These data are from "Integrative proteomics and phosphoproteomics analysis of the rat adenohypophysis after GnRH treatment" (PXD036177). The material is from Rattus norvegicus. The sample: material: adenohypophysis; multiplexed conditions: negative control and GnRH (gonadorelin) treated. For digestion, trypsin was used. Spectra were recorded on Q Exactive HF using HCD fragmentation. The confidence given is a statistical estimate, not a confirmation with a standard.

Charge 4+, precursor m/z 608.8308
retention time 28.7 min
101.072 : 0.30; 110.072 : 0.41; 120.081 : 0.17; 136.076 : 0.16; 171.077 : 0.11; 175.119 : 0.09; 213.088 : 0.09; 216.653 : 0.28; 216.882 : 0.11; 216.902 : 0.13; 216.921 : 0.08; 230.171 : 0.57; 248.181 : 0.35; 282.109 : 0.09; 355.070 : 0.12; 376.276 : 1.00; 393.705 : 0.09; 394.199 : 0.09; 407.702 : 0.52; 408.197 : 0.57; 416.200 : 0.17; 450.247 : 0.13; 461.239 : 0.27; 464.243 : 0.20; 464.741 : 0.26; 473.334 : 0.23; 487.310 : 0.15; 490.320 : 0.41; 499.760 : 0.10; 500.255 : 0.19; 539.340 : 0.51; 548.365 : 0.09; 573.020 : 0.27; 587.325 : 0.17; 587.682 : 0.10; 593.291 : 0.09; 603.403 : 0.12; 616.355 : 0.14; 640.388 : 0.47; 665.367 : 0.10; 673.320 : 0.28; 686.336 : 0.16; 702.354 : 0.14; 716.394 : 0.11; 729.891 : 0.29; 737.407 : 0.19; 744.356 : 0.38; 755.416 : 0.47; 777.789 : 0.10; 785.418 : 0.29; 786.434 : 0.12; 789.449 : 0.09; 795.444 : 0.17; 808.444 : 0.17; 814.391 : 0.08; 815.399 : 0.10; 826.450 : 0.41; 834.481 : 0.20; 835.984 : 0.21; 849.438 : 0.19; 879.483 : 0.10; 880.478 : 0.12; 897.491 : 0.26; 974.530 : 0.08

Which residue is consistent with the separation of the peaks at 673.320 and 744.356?
Subtraction gives 71.036, which matches the residue mass of alanine (A) (71.037).

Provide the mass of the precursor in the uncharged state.
2431.294 Da, from (m/z − 1.00728) × 4.

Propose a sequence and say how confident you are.
[TMT6plex]-AC[Carbamidomethyl]PDAVEK[TMT6plex]EPC[Carbamidomethyl]NLNK[TMT6plex]
Estimated probability: 99%

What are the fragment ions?
- intact tag, 230.171
- y1, 376.276
- b2, 461.239
- y2, 490.320
- y11+++, 587.325
- y3, 603.403
- int EK[TMT6plex]E, 616.355
- b8++, 665.367
- b4, 673.320
- b9++, 729.891
- b5, 744.356
- y9-H2O++, 786.434
- y9++, 795.444
- y6, 974.530

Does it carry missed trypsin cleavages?
Missed cleavage count: 1; located after K8.

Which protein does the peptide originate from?
Thrombospondin type-1 domain-containing protein 7A (Thsd7a, F1MA97), residues 1192 to 1206.

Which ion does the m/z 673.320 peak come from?
m/z 673.320 is b4: the first 4 residues (ACPD), charge 1+.

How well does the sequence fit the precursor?
The calculated m/z is 608.8275, so the error is +5.5 ppm.